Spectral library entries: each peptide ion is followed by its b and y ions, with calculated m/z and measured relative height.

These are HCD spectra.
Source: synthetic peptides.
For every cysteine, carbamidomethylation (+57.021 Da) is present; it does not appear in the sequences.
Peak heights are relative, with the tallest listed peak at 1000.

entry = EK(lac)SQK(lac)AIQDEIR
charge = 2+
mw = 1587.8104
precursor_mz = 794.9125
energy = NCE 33
| Peak m/z | Relative intensity | ion |
| ----- | ----- | ----- |
| 175.119 | 210 | y1 |
| 288.203 | 279 | y2 |
| 330.166 | 217 | b2 |
| 417.198 | 86 | b3 |
| 417.246 | 204 | y3 |
| 532.273 | 196 | y4 |
| 660.331 | 465 | y5 |
| 745.373 | 26 | b5 |
| 773.415 | 455 | y6 |
| 844.452 | 1000 | y7 |
| 929.494 | 30 | b7 |
| 1044.568 | 513 | y8 |
| 1172.627 | 198 | y9 |
| 1259.659 | 803 | y10 |

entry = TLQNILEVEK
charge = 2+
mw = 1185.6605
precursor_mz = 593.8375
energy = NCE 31
| Peak m/z | Relative intensity | ion |
| ----- | ----- | ----- |
| 147.113 | 634 | y1 |
| 215.139 | 762 | b2 |
| 343.198 | 192 | b3 |
| 375.224 | 295 | y3 |
| 457.241 | 190 | b4 |
| 486.772 | 96 | y8^2 |
| 504.266 | 677 | y4 |
| 543.314 | 43 | y9^2 |
| 570.325 | 164 | b5 |
| 617.350 | 672 | y5 |
| 683.409 | 33 | b6 |
| 730.435 | 303 | y6 |
| 844.477 | 786 | y7 |
| 911.520 | 22 | b8 |
| 972.536 | 1000 | y8 |
| 1040.562 | 14 | b9 |
| 1085.620 | 20 | y9 |

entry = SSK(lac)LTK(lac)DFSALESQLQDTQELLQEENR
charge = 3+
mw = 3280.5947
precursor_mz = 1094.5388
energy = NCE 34
| Peak m/z | Relative intensity | ion |
| ----- | ----- | ----- |
| 175.119 | 1000 | y1 |
| 289.162 | 356 | y2 |
| 375.187 | 486 | b3 |
| 418.204 | 370 | y3 |
| 547.247 | 251 | y4 |
| 589.319 | 217 | b5 |
| 675.306 | 559 | y5 |
| 788.390 | 494 | y6 |
| 901.474 | 242 | y7 |
| 1030.516 | 242 | y8 |
| 1259.623 | 408 | y10 |
| 1374.650 | 391 | y11 |
| 1615.792 | 312 | y13 |

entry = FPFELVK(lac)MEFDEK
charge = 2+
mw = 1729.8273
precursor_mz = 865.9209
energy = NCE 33
| Peak m/z | Relative intensity | ion |
| ----- | ----- | ----- |
| 147.113 | 221 | y1 |
| 245.128 | 924 | b2 |
| 276.155 | 381 | y2 |
| 391.182 | 231 | y3 |
| 392.197 | 149 | b3 |
| 467.258 | 42 | b7^2 |
| 521.239 | 343 | b4 |
| 538.251 | 441 | y4 |
| 549.263 | 32 | y8^2 |
| 634.324 | 194 | b5 |
| 667.293 | 375 | y5 |
| 733.392 | 128 | b6 |
| 792.387 | 133 | y12^2 |
| 798.334 | 619 | y6 |
| 933.508 | 76 | b7 |
| 998.450 | 1000 | y7 |
| 1064.548 | 42 | b8 |
| 1097.518 | 743 | y8 |
| 1193.591 | 109 | b9 |
| 1210.602 | 633 | y9 |
| 1339.645 | 540 | y10 |
| 1340.660 | 295 | b10 |
| 1455.687 | 38 | b11 |
| 1486.713 | 509 | y11 |
| 1583.766 | 66 | y12 |
| 1584.729 | 30 | b12 |

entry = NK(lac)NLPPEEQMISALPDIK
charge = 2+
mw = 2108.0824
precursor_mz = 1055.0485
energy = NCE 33
| Peak m/z | Relative intensity | ion |
| ----- | ----- | ----- |
| 147.113 | 48 | y1 |
| 260.197 | 201 | y2 |
| 315.166 | 1000 | b2 |
| 375.224 | 15 | y3 |
| 429.209 | 764 | b3 |
| 472.277 | 391 | y4 |
| 542.293 | 305 | b4 |
| 585.361 | 72 | y5 |
| 627.295 | 5 | b10^2 |
| 639.346 | 16 | b5 |
| 656.398 | 49 | y6 |
| 735.879 | 15 | y13^2 |
| 743.430 | 135 | y7 |
| 784.405 | 261 | y14^2 |
| 840.948 | 5 | y15^2 |
| 856.514 | 45 | y8 |
| 865.441 | 5 | b7 |
| 987.554 | 43 | y9 |
| 994.484 | 8 | b8 |
| 1115.613 | 34 | y10 |
| 1122.543 | 9 | b9 |
| 1244.656 | 31 | y11 |
| 1366.667 | 5 | b11 |
| 1373.698 | 21 | y12 |
| 1453.699 | 7 | b12 |
| 1470.751 | 106 | y13 |
| 1567.804 | 533 | y14 |
| 1680.888 | 22 | y15 |
| 1794.931 | 18 | y16 |

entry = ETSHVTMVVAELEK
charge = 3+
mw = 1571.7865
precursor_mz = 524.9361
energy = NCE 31
| Peak m/z | Relative intensity | ion |
| ----- | ----- | ----- |
| 147.113 | 466 | y1 |
| 276.155 | 227 | y2 |
| 277.632 | 6 | b5^2 |
| 295.163 | 7 | y5^2 |
| 328.156 | 5 | b6^2 |
| 344.697 | 36 | y6^2 |
| 389.239 | 269 | y3 |
| 393.676 | 14 | b7^2 |
| 443.210 | 80 | b8^2 |
| 455.188 | 22 | b4 |
| 459.752 | 15 | y8^2 |
| 492.745 | 25 | b9^2 |
| 510.276 | 14 | y9^2 |
| 518.282 | 354 | y4 |
| 554.257 | 154 | b5 |
| 589.319 | 1000 | y5 |
| 628.339 | 30 | y11^2 |
| 655.305 | 198 | b6 |
| 671.855 | 19 | y12^2 |
| 688.388 | 874 | y6 |
| 713.848 | 9 | b13^2 |
| 722.379 | 12 | y13^2 |
| 786.345 | 229 | b7 |
| 787.456 | 211 | y7 |
| 885.413 | 184 | b8 |
| 918.496 | 33 | y8 |
| 984.482 | 24 | b9 |
| 1019.544 | 15 | y9 |
| 1118.613 | 10 | y10 |
| 1184.562 | 5 | b11 |

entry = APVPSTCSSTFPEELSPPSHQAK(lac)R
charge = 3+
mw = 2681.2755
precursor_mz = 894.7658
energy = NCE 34
| Peak m/z | Relative intensity | ion |
| ----- | ----- | ----- |
| 169.097 | 326 | b2 |
| 175.119 | 101 | y1 |
| 268.166 | 74 | b3 |
| 356.198 | 37 | y5^2 |
| 375.235 | 23 | y2 |
| 446.272 | 63 | y3 |
| 448.241 | 105 | y7^2 |
| 496.767 | 665 | y8^2 |
| 540.283 | 81 | y9^2 |
| 574.331 | 69 | y4 |
| 661.347 | 17 | y11^2 |
| 711.390 | 66 | y5 |
| 774.394 | 86 | y13^2 |
| 798.422 | 90 | y6 |
| 847.928 | 31 | y14^2 |
| 895.474 | 943 | y7 |
| 941.968 | 16 | y16^2 |
| 985.484 | 20 | y17^2 |
| 992.527 | 1000 | y8 |
| 1079.559 | 375 | y9 |
| 1192.643 | 125 | y10 |
| 1321.686 | 63 | y11 |
| 1450.729 | 33 | y12 |
| 1547.781 | 263 | y13 |
| 1694.850 | 37 | y14 |
| 1795.897 | 22 | y15 |

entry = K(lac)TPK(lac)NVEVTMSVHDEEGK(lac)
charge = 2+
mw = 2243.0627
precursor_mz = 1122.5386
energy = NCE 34
| Peak m/z | Relative intensity | ion |
| ----- | ----- | ----- |
| 110.071 | 201 | imm H |
| 276.155 | 378 | y2 |
| 302.171 | 579 | b2 |
| 405.198 | 329 | y3 |
| 534.241 | 824 | y4 |
| 649.268 | 1000 | y5 |
| 812.451 | 492 | b6 |
| 885.395 | 553 | y7 |
| 1595.810 | 138 | b13 |